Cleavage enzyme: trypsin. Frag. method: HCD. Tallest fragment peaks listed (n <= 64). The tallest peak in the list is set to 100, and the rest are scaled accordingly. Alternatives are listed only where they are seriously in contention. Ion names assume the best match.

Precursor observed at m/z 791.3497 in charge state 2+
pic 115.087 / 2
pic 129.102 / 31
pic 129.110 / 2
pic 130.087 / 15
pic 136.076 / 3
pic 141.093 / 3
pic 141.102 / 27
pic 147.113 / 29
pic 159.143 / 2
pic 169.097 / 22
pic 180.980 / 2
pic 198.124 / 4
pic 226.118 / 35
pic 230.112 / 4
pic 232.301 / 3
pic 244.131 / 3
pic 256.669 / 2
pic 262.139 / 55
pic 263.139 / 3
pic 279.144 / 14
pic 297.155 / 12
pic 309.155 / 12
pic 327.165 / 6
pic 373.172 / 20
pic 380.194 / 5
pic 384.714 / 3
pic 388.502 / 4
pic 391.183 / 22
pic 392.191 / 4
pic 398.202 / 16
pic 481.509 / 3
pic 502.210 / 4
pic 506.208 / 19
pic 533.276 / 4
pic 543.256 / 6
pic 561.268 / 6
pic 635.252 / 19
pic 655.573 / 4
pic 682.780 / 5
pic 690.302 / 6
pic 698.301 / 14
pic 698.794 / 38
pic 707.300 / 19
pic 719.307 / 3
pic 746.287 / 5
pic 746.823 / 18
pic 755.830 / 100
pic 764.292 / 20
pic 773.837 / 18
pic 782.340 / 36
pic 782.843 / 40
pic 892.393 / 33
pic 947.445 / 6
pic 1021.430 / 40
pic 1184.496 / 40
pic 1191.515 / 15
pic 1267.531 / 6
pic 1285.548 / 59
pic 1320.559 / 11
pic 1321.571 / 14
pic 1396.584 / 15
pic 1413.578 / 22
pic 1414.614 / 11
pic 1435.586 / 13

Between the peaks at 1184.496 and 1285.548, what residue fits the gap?
The gap equals 101.052 and corresponds to threonine (T), which has a residue mass of 101.048.

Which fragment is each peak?
y1: 147.11
y2: 262.14
y3: 391.18
y4: 506.21
y5: 635.25
y6: 764.29
y7: 892.39
y8: 1021.43
y9: 1184.50
y10: 1285.55
y11++: 707.30
y12++: 755.83
b2: 169.10
b3: 297.16
b4: 398.20
b5: 561.27
b6: 690.30
b8: 947.45
b10: 1191.52
b11: 1320.56
b12: 1435.59
y1-H2O: 129.10
y1-NH3: 130.09
y2-H2O: 244.13
y3-H2O: 373.17
y6-H2O: 746.29
y8-H2O++: 502.21
y10-H2O: 1267.53
y11-NH3: 1396.58
y11-H2O++: 698.30
y11-NH3++: 698.79
y12-H2O++: 746.82
b3-H2O: 279.14
b4-H2O: 380.19
b5-H2O: 543.26
a2: 141.10
precursor-H2O++: 782.34
precursor-NH3++: 782.84
int. PQ-CO: 198.12
int. PQ: 226.12
int. QT: 230.11
int. PQT-H2O: 309.16
int. PQT: 327.17
imm. Y: 136.08
b11 13C: 1321.57

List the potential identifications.
APQTYEKEEDEDK
Match probability: 99%